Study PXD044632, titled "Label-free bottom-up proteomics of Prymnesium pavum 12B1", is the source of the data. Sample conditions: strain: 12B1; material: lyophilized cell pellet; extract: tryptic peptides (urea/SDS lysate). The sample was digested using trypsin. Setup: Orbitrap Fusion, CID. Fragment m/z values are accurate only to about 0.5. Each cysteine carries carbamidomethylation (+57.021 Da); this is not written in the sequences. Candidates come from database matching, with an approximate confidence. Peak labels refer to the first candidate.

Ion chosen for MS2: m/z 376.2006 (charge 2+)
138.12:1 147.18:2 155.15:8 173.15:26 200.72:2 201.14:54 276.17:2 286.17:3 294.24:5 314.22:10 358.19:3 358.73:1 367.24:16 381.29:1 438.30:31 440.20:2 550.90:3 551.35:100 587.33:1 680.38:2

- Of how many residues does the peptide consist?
  It contains 7 residues.

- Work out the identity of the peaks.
  147.18 = y(1) | 294.24 = y(2) | 381.29 = y(3) | 438.30 = y(4) | 551.35 = y(5) | 680.38 = y(6) | 201.14 = b(2) | 314.22 = b(3) | 440.20 = b(5)-H2O | 587.33 = b(6)-H2O | 173.15 = a(2) | 286.17 = a(3) | 367.24 = parent-H2O^2

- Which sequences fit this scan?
  AEIGSFK [99%]

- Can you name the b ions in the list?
  b2 and b3.